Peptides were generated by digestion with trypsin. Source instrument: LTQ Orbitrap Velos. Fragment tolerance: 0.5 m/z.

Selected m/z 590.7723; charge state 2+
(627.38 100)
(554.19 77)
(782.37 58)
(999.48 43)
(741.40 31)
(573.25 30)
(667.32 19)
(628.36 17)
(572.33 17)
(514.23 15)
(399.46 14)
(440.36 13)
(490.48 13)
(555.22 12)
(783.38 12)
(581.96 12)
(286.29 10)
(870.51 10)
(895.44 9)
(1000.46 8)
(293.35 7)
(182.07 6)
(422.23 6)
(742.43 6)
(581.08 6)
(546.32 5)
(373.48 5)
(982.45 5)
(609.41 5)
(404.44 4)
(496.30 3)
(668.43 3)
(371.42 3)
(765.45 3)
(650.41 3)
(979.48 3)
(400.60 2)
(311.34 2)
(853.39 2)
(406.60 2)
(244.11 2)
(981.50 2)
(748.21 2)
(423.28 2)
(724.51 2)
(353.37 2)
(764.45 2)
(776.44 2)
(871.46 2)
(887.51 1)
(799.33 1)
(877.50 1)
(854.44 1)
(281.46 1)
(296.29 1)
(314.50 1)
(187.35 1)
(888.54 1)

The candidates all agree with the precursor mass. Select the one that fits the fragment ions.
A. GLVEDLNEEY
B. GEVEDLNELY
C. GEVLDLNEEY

C (GEVLDLNEEY).

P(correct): 0.99
Peaks accounted for:
182.07 y1+
286.29 b3+
311.34 y2+
422.23 y3-H2O+
423.28 y3-H2O+ isotope
440.36 y3+
496.30 b5-H2O+
514.23 b5+
554.19 y4+
555.22 y4+ isotope
581.96 precursor-H2O++
609.41 b6-H2O+
627.38 b6+
628.36 b6+ isotope
650.41 y5-NH3+
667.32 y5+
668.43 y5+ isotope
741.40 b7+
742.43 b7+ isotope
765.45 y6-NH3+
782.37 y6+
783.38 y6+ isotope
853.39 b8-NH3+
854.44 b8-NH3+ isotope
870.51 b8+
871.46 b8+ isotope
895.44 y7+
981.50 b9-H2O+
982.45 b9-NH3+
999.48 b9+
1000.46 b9+ isotope